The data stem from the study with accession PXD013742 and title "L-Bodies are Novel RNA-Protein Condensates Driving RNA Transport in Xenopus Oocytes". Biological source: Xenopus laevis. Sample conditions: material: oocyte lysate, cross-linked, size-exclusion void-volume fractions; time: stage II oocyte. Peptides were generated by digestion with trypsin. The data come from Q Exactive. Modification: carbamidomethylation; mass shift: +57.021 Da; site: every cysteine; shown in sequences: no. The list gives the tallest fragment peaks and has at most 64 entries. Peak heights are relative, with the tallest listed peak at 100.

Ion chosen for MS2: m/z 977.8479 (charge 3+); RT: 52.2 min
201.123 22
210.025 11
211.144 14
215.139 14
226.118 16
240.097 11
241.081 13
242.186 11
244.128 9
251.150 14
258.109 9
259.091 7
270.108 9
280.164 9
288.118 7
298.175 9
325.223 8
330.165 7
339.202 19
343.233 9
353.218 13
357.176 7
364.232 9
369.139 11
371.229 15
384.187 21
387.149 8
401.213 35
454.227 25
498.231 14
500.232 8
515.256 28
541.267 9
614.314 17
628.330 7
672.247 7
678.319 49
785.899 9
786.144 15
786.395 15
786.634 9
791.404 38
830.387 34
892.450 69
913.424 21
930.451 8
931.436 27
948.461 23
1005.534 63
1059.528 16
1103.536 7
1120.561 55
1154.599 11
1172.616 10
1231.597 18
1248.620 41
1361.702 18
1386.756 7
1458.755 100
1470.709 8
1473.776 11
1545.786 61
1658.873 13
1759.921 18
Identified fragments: 401.213 (y3) | 515.256 (y4) | 678.319 (y5) | 791.404 (y6) | 892.450 (y7) | 1005.534 (y8) | 1120.561 (y9) | 1248.620 (y10) | 1361.702 (y11) | 1458.755 (y12) | 1545.786 (y13) | 1658.873 (y14) | 1759.921 (y15) | 242.186 (b2) | 371.229 (b3) | 614.314 (b5) | 830.387 (b7) | 931.436 (b8) | 1059.528 (b9) | 1172.616 (b10) | 1386.756 (b12) | 1473.776 (b13) | 384.187 (y3-NH3) | 498.231 (y4-NH3) | 1103.536 (y9-NH3) | 1231.597 (y10-NH3) | 353.218 (b3-H2O) | 913.424 (b8-H2O) | 1154.599 (b10-H2O) | 628.330 (b11-H2O++) | 343.233 (a3) | 201.123 (int(IS)) | 211.144 (int(PL)) | 215.139 (int(IT)) | 240.097 (int(EQ-H2O)) | 258.109 (int(EQ)) | 280.164 (int(ISP-H2O)) | 298.175 (int(ISP)) | 330.165 (int(DLT)) | 339.202 (int(PLQ)) | 357.176 (int(LQD)) | 454.227 (int(PLQD))
Best match: KIEQDTDTKITISPLQDLTLYNPER
How sure: high
Modified residues: none | Calculated mass: 2930.5237 Da | Precursor mass error: -0.6 ppm | Explained intensity: 81% | Backbone bonds with an ion: 19 of 24 | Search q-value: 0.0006